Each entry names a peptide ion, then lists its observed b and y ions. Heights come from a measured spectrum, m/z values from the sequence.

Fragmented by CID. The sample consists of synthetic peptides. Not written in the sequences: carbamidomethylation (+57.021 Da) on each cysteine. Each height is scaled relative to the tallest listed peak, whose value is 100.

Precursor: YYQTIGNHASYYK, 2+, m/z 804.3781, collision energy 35
310.1761 6 y2
327.1339 4 b2
455.1925 8 b3
473.2395 4 y3
526.7616 2 y9++
556.2402 9 b4
560.2715 13 y4
577.2855 3 y10++
631.3086 9 y5
641.3148 17 y11++
669.3243 5 b5
722.8464 8 y12++
731.3253 2 b12++
768.3675 10 y6
882.4105 10 y7
939.4319 100 y8
977.4476 6 b8
1048.4846 10 b9
1052.5160 23 y9
1135.5167 8 b10
1153.5636 33 y10
1281.6222 9 y11
1298.5801 9 b11
1444.6855 2 y12
1461.6433 8 b12

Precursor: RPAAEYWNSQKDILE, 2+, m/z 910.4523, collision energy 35
325.1983 2 b3
396.2354 3 b4
525.2780 14 b5
538.2514 3 b9++
602.2807 2 b10++
617.3505 7 y5
648.3170 2 y10++
666.3282 7 b11++
688.3413 19 b6
723.8417 100 b12++
745.4091 7 y6
748.3568 2 y12++
780.3837 93 b13++
783.8754 1 y13++
832.4411 7 y7
836.9257 54 b14++
874.4206 32 b7
946.4840 3 y8
988.4636 27 b8
1075.4956 18 b9
1132.5634 5 y9
1203.5542 47 b10
1295.6266 5 y10
1331.6492 10 b11
1446.6760 3 b12
1495.7063 1 y12
1566.7434 8 y13
1663.7963 1 y14

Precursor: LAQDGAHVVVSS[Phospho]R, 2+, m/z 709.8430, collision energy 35
313.1870 11 b3
342.1173 4 y2
363.6809 3 y6++
396.7036 4 b8++
428.2140 20 b4
429.1494 14 y3
432.2104 2 y7++
446.2378 6 b9++
467.7289 8 y8++
485.2354 4 b5
495.7720 2 b10++
496.2397 5 y9++
528.2178 20 y4
539.2880 7 b11++
556.2725 10 b6
617.7824 46 y11++
622.7872 3 b12++
627.2862 23 y5
653.3010 100 y12++
693.3315 61 b7
726.3546 10 y6
792.3999 32 b8
863.4135 14 y7
891.4683 25 b9
934.4506 2 y8
990.5367 31 b10
991.4720 41 y9
1077.5687 5 b11
1106.4990 5 y10
1244.5671 4 b12

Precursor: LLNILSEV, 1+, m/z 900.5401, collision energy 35
334.1609 2 y3
341.2183 23 b3
447.2449 3 y4
454.3024 39 b4
560.3290 7 y5
567.3865 59 b5
654.4185 32 b6
674.3719 9 y6
783.4611 100 b7
787.4560 2 y7

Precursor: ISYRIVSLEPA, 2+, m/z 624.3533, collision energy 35
187.1077 18 y2
316.1503 11 y3
410.2398 1 b7++
429.2344 2 y4
466.7818 2 b8++
516.2664 18 y5
520.2878 4 b4
524.2953 4 y9++
531.3031 15 b9++
567.8113 12 y10++
579.8295 11 b10++
615.3348 16 y6
633.3719 2 b5
732.4403 30 b6
819.4723 4 b7
932.5564 40 b8
1047.5834 2 y9
1061.5990 100 b9

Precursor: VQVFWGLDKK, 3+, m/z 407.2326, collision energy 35
138.1075 5 y2++
147.1128 1 y1
228.1343 23 b2
275.2078 14 y2
280.6738 3 y5++
327.2027 5 b3
373.7134 4 y6++
390.2347 18 y3
447.2476 13 y7++
474.2711 3 b4
496.7818 100 y8++
503.3188 3 y4
537.2925 2 b9++
560.3402 34 y5
560.8111 23 y9++
660.3504 2 b5
717.3719 3 b6
746.4196 6 y6
945.4828 3 b8

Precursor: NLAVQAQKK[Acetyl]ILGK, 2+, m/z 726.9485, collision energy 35
204.1343 4 y2
228.1343 37 b2
299.1714 81 b3
317.2183 49 y3
364.7551 1 y6++
398.2398 20 b4
427.2481 5 b8++
430.3024 24 y4
464.3029 6 y8++
512.3009 38 b9++
526.2984 12 b5
528.3322 12 y9++
568.8430 9 b10++
577.8664 60 y10++
597.3355 21 b6
600.4079 44 y5
613.3850 73 y11++
625.3850 7 b11++
653.8957 6 b12++
669.9270 28 y12++
853.4890 15 b8
856.5615 37 y7
927.5986 100 y8
1023.5945 38 b9
1055.6571 97 y9
1136.6786 73 b10
1154.7256 53 y10
1225.7627 29 y11
1249.7627 59 b11
1306.7842 14 b12